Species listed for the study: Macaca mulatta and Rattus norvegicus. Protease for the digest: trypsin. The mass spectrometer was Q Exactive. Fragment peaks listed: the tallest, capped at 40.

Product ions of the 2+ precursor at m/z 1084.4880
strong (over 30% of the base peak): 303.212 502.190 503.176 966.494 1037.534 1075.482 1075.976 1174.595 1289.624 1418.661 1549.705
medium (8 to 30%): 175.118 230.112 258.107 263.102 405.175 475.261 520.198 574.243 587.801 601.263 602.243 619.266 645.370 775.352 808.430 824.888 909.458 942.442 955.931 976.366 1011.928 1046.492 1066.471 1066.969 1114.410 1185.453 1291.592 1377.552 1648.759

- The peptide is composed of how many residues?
  The peptide is 19 residues long.

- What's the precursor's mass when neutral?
  Applying (m/z − 1.00728) × 2 yields 2166.961 Da.

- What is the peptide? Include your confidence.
  1. QEFDVMEDHAGTYGLGDRK (99%)

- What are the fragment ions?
  303.21 [y2 +RK]; 475.26 [y4 +GD]; 645.37 [y6 +GL]; 808.43 [y7 +Y]; 966.49 [y9 +GT]; 1037.53 [y10 +A]; 1174.60 [y11 +H]; 587.80 [y11^2+]; 1289.62 [y12 +D]; 1418.66 [y13 +E]; 1549.71 [y14 +M]; 775.35 [y14^2+]; 1648.76 [y15 +V]; 824.89 [y15^2+]; 955.93 [y17^2+ +FD]; 258.11 [b2 +QE]; 405.18 [b3 +F]; 520.20 [b4 +D]; 619.27 [b5 +V]; 1011.93 [y18-NH3^2+]; 502.19 [b4-H2O]; 503.18 [b4-NH3]; 601.26 [b5-H2O]; 602.24 [b5-NH3]; 976.37 [b8-H2O]; 1114.41 [b9-NH3]; 1185.45 [b10-NH3]; 230.11 [a2]; 1075.48 [precursor-H2O^2+]; 1075.98 [precursor-NH3^2+]; 263.10 [int FD]

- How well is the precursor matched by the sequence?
  The m/z should be 1084.4893 in theory, so the error is -1.2 ppm.

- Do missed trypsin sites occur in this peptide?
  Yes, 1: after R18.

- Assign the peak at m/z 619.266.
  That peak, m/z 619.266, is b5: the first 5 residues (QEFDV), charge 1+.